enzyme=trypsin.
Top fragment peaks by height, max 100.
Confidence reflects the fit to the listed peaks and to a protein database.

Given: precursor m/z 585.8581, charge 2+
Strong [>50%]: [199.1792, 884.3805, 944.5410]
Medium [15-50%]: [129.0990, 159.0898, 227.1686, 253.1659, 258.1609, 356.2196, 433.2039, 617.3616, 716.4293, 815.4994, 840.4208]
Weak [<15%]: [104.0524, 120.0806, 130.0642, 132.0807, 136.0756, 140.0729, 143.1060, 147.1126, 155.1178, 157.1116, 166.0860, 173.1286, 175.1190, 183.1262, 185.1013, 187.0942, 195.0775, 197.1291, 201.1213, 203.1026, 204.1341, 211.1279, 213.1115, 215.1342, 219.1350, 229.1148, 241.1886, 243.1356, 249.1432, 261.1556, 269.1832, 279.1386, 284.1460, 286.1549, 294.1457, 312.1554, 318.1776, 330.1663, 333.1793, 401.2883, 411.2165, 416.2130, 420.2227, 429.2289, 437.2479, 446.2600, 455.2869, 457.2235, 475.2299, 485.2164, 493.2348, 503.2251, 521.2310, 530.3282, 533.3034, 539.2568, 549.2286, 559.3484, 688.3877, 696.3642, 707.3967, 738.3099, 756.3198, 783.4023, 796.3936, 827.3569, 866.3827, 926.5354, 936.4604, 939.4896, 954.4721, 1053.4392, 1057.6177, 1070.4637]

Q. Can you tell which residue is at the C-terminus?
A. The residue is arginine (R).

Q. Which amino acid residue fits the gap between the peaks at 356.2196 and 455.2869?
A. Here the gap is 99.0673, a match for valine (V) with its residue mass of 99.0684.

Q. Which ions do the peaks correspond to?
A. y1 (175.12), a2 (199.18), internal SEL-H2O (312.16), internal SEL (330.17), b3 (356.22), y3 (401.29), b4 (455.29), y4 (530.33), y5 (617.36), y6 (716.43), y7 (815.50), y8-H2O (926.54), y8 (944.54), y9 (1057.62)

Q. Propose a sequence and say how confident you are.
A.
1) LIEVVSELLR [secure, 99%]

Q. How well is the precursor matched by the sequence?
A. The computed m/z is 585.8583; the error is therefore -0.3 ppm.